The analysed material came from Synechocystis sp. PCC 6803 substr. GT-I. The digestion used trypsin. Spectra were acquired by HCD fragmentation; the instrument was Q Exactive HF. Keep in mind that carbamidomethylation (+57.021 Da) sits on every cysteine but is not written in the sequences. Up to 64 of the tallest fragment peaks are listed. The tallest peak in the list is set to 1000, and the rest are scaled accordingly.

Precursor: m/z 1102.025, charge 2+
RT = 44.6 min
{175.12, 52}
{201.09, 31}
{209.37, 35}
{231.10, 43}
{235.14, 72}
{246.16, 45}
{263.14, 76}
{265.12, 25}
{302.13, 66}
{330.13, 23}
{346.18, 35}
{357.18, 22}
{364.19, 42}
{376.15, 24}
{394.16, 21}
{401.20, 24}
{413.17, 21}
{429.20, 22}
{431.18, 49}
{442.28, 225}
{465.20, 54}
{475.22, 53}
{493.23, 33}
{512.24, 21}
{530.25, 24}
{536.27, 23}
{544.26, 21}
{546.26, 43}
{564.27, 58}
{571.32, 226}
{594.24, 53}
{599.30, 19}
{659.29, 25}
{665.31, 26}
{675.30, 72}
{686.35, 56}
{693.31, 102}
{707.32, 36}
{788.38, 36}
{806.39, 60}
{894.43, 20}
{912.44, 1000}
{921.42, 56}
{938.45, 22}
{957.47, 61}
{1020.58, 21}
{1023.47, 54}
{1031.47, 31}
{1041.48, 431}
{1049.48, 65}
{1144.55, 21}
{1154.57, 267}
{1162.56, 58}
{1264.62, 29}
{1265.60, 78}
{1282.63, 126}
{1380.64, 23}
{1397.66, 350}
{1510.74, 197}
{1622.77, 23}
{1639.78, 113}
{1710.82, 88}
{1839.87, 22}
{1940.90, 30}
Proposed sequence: VYTEAELDQLEPEDEPVAR
Assignment confidence: 99%
Modifications: none; Calculated mass: 2202.0328 Da; Explained intensity: 93%; Residues the ladder does not order: V1-Y2, P12-E13, P16-V17
Ions assigned: 912.44 = y8+ | 1041.48 = y9+ | 1397.66 = y12+ | 1154.57 = y10+ | 571.32 = y5+ | 442.28 = y4+ | 1510.74 = y13+ | 1282.63 = y11+ | 1639.78 = y14+ | 693.31 = b6+ | 1710.82 = y15+ | 1265.60 = y11-NH3+ | 263.14 = b2+ | 235.14 = a2+ | 675.30 = b6-H2O+ | 302.13 = int. TEA | 1049.48 = b9+ | 806.39 = b7+ | 1162.56 = b10+ | 564.27 = b5+ | 921.42 = b8+ | 686.35 = y6+ | 1023.47 = y9-H2O+ | 465.20 = int. YTEA | 475.22 = b4-H2O+ | 175.12 = y1+ | 431.18 = int. TEAE | 246.16 = y2+ | 546.26 = b5-H2O+ | 231.10 = int. TE | 364.19 = b3+ | 788.38 = b7-H2O+ | 346.18 = b3-H2O+ | 493.23 = b4+ | 201.09 = int. EA | 1031.47 = b9-H2O+ | 1940.90 = y17+ | 1264.62 = y11-H2O+ | 665.31 = a6+ | 265.12 = int. YT | 376.15 = int. YTE-H2O | 1380.64 = y12-NH3+ | 330.13 = int. EAE | 536.27 = a5+ | 1839.87 = y16+ | 429.20 = int. AELD | 357.18 = int. LDQ | 512.24 = y9-H2O++ | 1144.55 = b10-H2O+ | 394.16 = int. YTE | 894.43 = y8-H2O+